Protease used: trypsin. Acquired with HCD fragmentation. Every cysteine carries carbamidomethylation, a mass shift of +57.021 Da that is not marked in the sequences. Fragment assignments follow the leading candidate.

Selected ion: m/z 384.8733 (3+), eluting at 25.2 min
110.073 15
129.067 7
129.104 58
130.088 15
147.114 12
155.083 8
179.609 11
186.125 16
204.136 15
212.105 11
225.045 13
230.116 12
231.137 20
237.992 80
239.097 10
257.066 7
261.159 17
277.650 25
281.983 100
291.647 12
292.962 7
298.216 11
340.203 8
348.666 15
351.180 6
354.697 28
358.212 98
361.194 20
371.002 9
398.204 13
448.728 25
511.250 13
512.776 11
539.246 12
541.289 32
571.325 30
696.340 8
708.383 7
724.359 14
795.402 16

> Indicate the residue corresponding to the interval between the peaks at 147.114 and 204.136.
The residue mass of glycine (G) is 57.021, which matches the gap of 57.022.

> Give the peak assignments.
imm. H 110.073, b2 129.067, y1-H2O 129.104, y1-NH3 130.088, y1 147.114, int PG 155.083, y4^2 179.609, y2-H2O 186.125, y2 204.136, int PGG 212.105, y3 261.159, y7-NH3^2 277.650, b6^2 291.647, y4-H2O 340.203, b8^2 348.666, int HGGV 351.180, y8^2 354.697, y4 358.212, y12^3 361.194, b9^2 398.204, y10^2 448.728, y11^2 512.776, y12^2 541.289, y7 571.325, y8 708.383, b9 795.402

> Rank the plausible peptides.
1. AGKGMHGGVPGGK (99%)